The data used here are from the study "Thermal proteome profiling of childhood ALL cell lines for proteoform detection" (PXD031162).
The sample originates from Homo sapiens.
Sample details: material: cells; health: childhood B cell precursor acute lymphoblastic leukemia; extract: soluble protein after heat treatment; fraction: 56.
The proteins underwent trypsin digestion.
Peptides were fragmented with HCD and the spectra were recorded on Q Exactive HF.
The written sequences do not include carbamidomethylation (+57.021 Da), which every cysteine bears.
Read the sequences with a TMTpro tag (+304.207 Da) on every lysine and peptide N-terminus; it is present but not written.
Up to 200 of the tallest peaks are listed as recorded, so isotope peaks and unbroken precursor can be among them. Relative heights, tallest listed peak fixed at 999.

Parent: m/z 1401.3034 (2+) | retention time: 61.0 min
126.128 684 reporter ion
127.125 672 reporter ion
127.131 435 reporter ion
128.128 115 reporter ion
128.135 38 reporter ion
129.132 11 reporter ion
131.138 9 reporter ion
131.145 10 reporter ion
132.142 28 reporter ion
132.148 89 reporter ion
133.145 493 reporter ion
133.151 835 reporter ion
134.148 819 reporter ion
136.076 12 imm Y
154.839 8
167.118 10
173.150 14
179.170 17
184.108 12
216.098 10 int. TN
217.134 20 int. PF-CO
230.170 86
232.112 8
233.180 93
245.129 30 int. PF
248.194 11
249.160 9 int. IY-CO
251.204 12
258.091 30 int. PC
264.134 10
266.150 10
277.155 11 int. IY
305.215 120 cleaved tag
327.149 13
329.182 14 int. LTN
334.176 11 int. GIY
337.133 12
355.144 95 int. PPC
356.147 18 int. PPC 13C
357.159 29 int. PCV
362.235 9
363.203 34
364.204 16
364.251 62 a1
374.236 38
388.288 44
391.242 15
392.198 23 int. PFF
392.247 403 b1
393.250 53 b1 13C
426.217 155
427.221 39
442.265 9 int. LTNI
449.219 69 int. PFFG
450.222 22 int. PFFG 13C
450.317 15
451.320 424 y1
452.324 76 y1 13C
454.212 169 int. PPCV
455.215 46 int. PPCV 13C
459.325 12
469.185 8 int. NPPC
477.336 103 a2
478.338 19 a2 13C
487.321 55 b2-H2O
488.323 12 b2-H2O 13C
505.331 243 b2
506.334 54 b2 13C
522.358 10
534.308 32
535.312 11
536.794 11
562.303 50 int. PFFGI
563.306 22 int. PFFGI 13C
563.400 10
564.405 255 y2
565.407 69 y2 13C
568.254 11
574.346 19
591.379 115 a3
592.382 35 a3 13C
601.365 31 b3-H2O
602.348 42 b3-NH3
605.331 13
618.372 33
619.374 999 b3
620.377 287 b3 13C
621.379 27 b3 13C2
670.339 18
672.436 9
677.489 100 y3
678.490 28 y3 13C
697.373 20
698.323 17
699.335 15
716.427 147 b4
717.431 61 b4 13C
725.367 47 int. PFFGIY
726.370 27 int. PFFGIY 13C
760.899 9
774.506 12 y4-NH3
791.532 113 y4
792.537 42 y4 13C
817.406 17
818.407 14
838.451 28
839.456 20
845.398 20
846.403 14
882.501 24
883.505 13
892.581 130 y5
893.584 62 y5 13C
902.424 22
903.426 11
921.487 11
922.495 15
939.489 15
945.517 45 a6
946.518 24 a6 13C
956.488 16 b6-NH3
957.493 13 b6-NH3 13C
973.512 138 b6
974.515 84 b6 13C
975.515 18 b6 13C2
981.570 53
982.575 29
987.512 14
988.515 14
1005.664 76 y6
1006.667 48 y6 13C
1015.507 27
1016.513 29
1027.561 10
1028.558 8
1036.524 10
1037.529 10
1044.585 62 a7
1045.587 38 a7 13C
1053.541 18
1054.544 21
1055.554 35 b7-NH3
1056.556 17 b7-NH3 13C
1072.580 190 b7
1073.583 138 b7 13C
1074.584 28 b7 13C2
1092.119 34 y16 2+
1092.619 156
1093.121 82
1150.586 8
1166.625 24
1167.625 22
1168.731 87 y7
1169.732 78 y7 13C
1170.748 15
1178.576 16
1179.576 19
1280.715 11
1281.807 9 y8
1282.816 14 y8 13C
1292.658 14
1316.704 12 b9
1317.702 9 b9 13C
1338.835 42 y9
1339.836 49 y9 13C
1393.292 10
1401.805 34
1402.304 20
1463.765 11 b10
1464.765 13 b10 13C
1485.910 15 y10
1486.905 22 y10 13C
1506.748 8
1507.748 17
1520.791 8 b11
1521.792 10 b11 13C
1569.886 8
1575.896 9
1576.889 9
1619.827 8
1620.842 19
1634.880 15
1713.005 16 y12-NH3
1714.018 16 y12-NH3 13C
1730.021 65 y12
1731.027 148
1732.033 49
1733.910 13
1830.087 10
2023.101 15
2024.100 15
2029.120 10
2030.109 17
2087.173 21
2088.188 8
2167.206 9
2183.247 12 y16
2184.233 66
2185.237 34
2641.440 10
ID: SINPPCVPFFGIYLTNILK
Reliability: near certain, 99%
Mass error: +2.7 ppm
Backbone bonds with an ion: 16 of 18